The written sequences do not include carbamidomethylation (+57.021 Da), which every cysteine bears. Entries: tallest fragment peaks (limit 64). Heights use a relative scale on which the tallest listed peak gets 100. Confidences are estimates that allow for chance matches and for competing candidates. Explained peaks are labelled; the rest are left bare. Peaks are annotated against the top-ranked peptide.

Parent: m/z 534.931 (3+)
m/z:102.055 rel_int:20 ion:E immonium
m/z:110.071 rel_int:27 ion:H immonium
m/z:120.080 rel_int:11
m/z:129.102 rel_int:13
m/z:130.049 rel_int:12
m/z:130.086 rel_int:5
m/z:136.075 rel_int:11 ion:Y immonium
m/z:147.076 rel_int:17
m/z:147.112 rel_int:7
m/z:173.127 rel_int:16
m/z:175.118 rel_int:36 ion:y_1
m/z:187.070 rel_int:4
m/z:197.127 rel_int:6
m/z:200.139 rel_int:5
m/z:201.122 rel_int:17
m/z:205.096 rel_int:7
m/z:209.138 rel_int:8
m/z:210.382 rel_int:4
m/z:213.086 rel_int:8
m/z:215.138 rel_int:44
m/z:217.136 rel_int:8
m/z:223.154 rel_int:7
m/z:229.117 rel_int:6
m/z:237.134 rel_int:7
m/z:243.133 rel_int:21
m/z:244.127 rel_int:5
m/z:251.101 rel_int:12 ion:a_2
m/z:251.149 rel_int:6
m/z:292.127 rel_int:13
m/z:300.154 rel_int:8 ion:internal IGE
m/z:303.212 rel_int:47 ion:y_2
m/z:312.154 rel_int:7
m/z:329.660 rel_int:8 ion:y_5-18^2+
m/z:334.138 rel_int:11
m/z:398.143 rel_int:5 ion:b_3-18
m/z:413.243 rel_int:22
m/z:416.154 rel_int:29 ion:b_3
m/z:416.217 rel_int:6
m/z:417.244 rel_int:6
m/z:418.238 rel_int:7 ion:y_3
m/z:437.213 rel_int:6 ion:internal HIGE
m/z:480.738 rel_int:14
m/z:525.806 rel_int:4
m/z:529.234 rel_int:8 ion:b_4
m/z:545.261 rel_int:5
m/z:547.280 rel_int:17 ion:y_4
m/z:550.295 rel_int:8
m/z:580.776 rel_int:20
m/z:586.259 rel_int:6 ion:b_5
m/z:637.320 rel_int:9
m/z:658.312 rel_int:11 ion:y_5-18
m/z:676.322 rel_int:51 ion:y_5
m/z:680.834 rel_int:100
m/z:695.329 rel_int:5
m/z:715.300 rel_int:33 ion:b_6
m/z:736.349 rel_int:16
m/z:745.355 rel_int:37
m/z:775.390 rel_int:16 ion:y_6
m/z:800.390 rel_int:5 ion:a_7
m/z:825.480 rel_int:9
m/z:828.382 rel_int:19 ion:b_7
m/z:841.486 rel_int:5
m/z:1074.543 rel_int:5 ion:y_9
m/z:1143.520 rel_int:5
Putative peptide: DYHIGELVEEDKR, 0.99
Elemental formula: C69H107N19O25
Backbone bonds with an ion: 10 of 12
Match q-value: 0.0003
Stretches of unproven order: D1-H3

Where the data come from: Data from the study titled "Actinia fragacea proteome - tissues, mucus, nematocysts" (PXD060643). The sample was obtained from Actinia fragacea. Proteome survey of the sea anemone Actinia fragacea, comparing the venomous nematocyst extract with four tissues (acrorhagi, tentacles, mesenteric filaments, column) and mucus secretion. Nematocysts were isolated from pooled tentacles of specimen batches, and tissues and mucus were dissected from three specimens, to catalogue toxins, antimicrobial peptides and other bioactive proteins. Recorded for this sample: extract: SDT buffer protein extract, trypsin digest. enzyme=trypsin. Instrument = Q Exactive HF.